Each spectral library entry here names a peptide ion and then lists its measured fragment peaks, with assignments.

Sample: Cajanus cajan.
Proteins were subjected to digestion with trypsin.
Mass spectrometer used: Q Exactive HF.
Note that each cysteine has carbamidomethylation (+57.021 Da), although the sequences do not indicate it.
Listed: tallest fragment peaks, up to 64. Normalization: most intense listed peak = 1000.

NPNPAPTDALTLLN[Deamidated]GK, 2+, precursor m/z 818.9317
<pre>
    1143.624  1000 (y11)
    212.103  840 (b2)
    873.478  738
    1311.715  675 (y13)
    986.563  635
    195.076  589 (b2-NH3)
    197.128  437 (int LT-H2O)
    213.087  383
    309.119  374 (b3-NH3)
    409.208  361
    169.133  346
    1182.685  341
    215.139  326 (int LT)
    292.092  305
    572.316  287 (y11 2+)
    646.376  244 (y6)
    802.441  236
    575.314  233
    591.846  213
    291.109  185
    674.384  183
    310.139  178
    310.212  177
    406.172  174 (b4-NH3)
    204.134  171 (y2)
    314.134  168 (int PTD)
    326.146  166 (b3)
    830.496  159 (y8)
    545.328  158 (y5)
    1394.764  156
    581.293  155
    185.092  152
    319.161  142 (y3)
    759.461  134 (y7)
    1214.660  134 (y12)
    432.246  129 (y4)
    940.496  126
    1125.613  118 (y11-H2O)
    945.518  118 (y9)
    385.170  117 (int APTD)
    141.102  117
    1046.576  113 (y10)
    381.212  112
    694.376  112
    498.258  110 (int PTDAL)
    494.235  107 (b5)
    266.113  105
    376.218  99
    167.081  95
    880.474  94
    916.448  93
    381.249  92
    785.413  86
    599.305  85 (int PTDALT)
    147.113  82 (y1)
    504.275  81
    1085.626  79
    1297.710  79
    1108.583  76
    194.092  76 (b2-H2O)
    494.297  76
    283.140  75 (int NPA)
    234.145  75
    949.546  74
</pre>
Conf.: confident, 99%